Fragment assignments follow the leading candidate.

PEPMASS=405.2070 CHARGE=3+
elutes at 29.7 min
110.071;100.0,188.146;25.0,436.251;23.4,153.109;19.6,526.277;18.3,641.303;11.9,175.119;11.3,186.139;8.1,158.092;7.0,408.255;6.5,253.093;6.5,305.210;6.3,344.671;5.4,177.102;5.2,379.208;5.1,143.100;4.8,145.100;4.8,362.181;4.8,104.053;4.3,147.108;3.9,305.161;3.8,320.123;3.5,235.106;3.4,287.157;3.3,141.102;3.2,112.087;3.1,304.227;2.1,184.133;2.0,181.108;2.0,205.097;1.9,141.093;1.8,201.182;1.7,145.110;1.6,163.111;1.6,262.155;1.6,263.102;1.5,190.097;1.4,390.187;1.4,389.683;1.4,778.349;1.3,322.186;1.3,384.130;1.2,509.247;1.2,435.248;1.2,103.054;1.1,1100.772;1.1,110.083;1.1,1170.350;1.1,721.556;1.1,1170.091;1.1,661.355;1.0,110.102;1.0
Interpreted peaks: 175.119 y(1) +R | 322.186 y(2) +F | 379.208 y(3) +G | 526.277 y(4) +F | 641.303 y(5) +D | 778.349 y(6) +H | 389.683 y(6)^2 | 436.251 b(1) +(+304.21)-M | 287.157 b(2)^2 +H | 344.671 b(3)^2 +D | 158.092 y(1)-NH3 | 305.161 y(2)-NH3 | 362.181 y(3)-NH3 | 509.247 y(4)-NH3 | 408.255 a(1) | 177.102 internal-FG-CO | 205.097 internal-FG | 235.106 internal-DF-CO | 253.093 internal-HD | 263.102 internal-DF | 320.123 internal-DFG | 104.053 Imm-M | 110.071 Imm-H | 112.087 Imm-R-NH3 | 305.210 intact tag | 390.187 y(6)^2 iso1
Best candidate: (+304.21)-MHDFGFR 99%
Elemental formula: C48[13C]7H80N15[15N]O13S
Precursor mass error: -2.1 ppm
Share of listed intensity explained: 72%
Bonds covered: 6 of 6
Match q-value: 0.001
Order not fixed by the main ion series: none

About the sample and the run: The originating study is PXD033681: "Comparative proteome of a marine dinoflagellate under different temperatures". The origin of the sample is Prorocentrum donghaiense. Experimental condition: material: cells; medium: K medium in filtered seawater (30 psu); itraq mix: 19, 22, 25 and 28 °C, two biological replicates each. Digestion: trypsin. Mass spectrometer Q Exactive, fragmentation HCD.